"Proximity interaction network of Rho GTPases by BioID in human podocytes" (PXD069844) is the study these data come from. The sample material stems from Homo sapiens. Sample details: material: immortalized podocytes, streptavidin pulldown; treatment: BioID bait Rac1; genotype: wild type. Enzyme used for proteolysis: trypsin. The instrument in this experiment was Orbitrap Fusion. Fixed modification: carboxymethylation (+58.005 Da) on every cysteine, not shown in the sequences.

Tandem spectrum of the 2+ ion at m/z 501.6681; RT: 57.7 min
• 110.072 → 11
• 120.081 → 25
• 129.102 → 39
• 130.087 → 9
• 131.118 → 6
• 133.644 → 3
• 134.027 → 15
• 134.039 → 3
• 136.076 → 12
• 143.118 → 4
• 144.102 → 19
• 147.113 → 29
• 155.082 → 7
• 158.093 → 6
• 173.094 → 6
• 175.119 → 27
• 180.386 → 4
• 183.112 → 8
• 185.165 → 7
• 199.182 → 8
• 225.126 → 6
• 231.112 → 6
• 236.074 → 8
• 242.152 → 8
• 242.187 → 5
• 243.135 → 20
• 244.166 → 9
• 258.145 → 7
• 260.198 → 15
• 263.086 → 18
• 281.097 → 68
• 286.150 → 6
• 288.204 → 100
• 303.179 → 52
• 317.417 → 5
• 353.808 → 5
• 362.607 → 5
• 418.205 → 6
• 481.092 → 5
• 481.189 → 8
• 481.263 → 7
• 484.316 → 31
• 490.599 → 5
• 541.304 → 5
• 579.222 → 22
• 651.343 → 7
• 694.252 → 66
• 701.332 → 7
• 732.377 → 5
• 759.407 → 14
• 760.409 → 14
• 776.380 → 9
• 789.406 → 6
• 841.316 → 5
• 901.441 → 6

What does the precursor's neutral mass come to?
With 1.00728 as the proton mass, (m/z − 1.00728) × 2 = 1001.322 Da.

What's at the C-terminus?
Arginine (R).

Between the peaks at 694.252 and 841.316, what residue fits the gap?
The spacing of 147.064 matches phenylalanine (F), whose residue mass is 147.068.

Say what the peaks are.
281.10 a2, 694.25 y5, 303.18 y2, 175.12 y1, 120.08 imm. F, 579.22 y4, 134.03 a1, 286.15 y2-NH3, 418.21 y3, 158.09 y1-NH3, 841.32 y6

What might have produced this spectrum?
CFDCDQR
How sure: 99%

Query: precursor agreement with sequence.
The calculated value is m/z 501.6682, and the resulting error is -0.2 ppm.

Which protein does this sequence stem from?
Arf-GAP domain and FG repeat-containing protein 1 (AGFG1, P52594), residues 29 to 35.

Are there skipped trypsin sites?
Count: 0.

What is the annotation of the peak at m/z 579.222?
m/z 579.222 represents y4, namely the last 4 residues (CDQR), charge 1+.